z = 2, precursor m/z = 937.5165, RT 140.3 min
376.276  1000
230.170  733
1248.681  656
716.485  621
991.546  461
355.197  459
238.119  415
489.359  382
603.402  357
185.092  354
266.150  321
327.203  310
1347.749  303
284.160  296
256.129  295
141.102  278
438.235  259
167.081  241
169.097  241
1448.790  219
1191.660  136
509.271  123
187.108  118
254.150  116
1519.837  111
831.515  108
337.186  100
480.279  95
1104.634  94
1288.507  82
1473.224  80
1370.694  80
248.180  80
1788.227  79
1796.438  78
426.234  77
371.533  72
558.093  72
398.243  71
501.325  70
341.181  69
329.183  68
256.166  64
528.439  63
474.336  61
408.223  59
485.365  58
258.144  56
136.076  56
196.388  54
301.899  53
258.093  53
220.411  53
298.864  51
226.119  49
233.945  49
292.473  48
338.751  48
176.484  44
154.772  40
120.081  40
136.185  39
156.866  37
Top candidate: APSVATVGSIC[Carbamidomethyl]DLNLK[TMT6plex]
Match probability: 99%
PTMs: carbamidomethylation on C11 and a TMT 6/10/11-plex tag on K16; Chemical formula: C78[13C]4H141N20[15N]O26S; Precursor mass error: +0.1 ppm; Share of listed intensity explained: 81%; Organism: Homo sapiens; Observed mass: 1873.018 Da; Stretches of unproven order: A1-P2
Identified fragments: 376.276 -> y(1), 489.359 -> y(2), 603.402 -> y(3), 716.485 -> y(4), 831.515 -> y(5), 991.546 -> y(6), 1104.634 -> y(7), 1191.660 -> y(8), 1248.681 -> y(9), 1347.749 -> y(10), 1448.790 -> y(11), 1519.837 -> y(12), 169.097 -> b(2), 256.129 -> b(3), 355.197 -> b(4), 426.234 -> b(5), 238.119 -> b(3)-H2O, 337.186 -> b(4)-H2O, 408.223 -> b(5)-H2O, 509.271 -> b(6)-H2O, 141.102 -> a(2), 327.203 -> a(4), 398.243 -> a(5), 167.081 -> int(PS-H2O), 185.092 -> int(PS), 187.108 -> int(SV), 258.144 -> int(SVA), 266.150 -> int(PSV-H2O), 284.160 -> int(PSV), 329.183 -> int(ATVG), 230.170 -> intact tag

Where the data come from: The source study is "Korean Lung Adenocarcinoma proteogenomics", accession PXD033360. The analysed material came from Homo sapiens. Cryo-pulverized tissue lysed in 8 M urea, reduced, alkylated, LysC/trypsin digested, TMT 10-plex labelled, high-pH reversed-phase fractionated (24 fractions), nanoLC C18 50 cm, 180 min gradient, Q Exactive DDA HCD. Recorded for this sample: material: lung tissue; clinical group: never-smoker lung adenocarcinoma without EGFR or ALK alteration; extract: tryptic peptides, high-pH reversed-phase fraction, global proteome; fraction: 12. Proteins were cut into peptides with trypsin. The peptide ions were fragmented by HCD; the mass spectrometer was Q Exactive.